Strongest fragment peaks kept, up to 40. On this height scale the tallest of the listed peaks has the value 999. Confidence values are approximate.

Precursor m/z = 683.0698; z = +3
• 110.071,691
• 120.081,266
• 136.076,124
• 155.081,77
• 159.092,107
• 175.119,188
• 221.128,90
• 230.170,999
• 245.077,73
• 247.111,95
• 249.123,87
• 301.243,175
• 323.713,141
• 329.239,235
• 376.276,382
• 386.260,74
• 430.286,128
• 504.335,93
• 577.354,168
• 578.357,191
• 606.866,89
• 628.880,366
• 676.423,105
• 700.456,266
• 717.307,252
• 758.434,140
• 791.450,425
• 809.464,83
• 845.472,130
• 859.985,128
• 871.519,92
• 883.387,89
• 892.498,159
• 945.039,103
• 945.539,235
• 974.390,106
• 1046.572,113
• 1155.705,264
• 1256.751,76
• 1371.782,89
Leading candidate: (+229.16)-VTFVDTPGIIENRK(+229.16) [0.99]
Chemical formula: C87[13C]8H157N21[15N]2O26
Precursor mass error: -0.2 ppm
Share of listed intensity explained: 65%
Observed mass: 2046.188 Da
Order not shown by the fragments: P7-G8, I9-E11, N12-R13
Fragment matches:
• 110.071,691 unknown
• 120.081,266 immonium F
• 136.076,124 unknown
• 155.081,77 int(PG)
• 159.092,107 unknown
• 175.119,188 unknown
• 221.128,90 int(TF-CO)
• 230.170,999 intact tag
• 245.077,73 unknown
• 247.111,95 unknown
• 249.123,87 int(TF)
• 301.243,175 a1
• 323.713,141 y3++
• 329.239,235 b1
• 376.276,382 y1
• 386.260,74 unknown
• 430.286,128 b2
• 504.335,93 unknown
• 577.354,168 b3
• 578.357,191 y8++
• 606.866,89 unknown
• 628.880,366 y9++
• 676.423,105 b4
• 700.456,266 unknown
• 717.307,252 unknown
• 758.434,140 y4-NH3
• 791.450,425 b5
• 809.464,83 y12++
• 845.472,130 unknown
• 859.985,128 y13++
• 871.519,92 y5-NH3
• 883.387,89 unknown
• 892.498,159 b6
• 945.039,103 unknown
• 945.539,235 unknown
• 974.390,106 unknown
• 1046.572,113 b8
• 1155.705,264 y8
• 1256.751,76 y9
• 1371.782,89 y10

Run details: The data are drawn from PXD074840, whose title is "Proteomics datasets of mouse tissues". This one is from Mus musculus. Experimental condition: strain: C57BL/6N; sex: male and female mixed in TMT set. Digestion was done with trypsin. MS/MS on Orbitrap Exploris 240, fragmentation by HCD.